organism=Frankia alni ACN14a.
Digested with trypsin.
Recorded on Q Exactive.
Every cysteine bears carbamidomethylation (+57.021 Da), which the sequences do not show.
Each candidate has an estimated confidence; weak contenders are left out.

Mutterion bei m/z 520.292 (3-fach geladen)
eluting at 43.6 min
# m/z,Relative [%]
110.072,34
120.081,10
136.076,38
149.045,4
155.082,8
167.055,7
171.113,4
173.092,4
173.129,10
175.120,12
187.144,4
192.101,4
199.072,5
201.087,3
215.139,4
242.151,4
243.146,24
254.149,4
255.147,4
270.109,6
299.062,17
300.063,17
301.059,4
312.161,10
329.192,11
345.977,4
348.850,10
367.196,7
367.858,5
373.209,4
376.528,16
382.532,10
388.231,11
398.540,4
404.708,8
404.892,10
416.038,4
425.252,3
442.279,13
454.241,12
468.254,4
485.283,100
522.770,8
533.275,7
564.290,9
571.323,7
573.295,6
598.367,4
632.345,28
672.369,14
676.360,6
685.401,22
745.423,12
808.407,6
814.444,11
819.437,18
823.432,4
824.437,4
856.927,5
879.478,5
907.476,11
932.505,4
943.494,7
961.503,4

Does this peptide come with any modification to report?
Yes. Reportable: oxidation on M1.

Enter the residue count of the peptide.
15 residues.

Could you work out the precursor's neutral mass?
(m/z − 1.00728) × 3 = 1557.854 Da.

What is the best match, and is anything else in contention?
M(ox)KVSAVLESLPGVGR, high

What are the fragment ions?
y5: 485.283
b6: 632.345
y5²⁺: 243.146
y7: 685.401
b7: 745.423
y1: 175.120
y8: 814.444
y4: 388.231
b9-H2O: 943.494
b5: 533.275
y6: 598.367
y5-NH3: 468.254
b9: 961.503
int(PGV): 254.149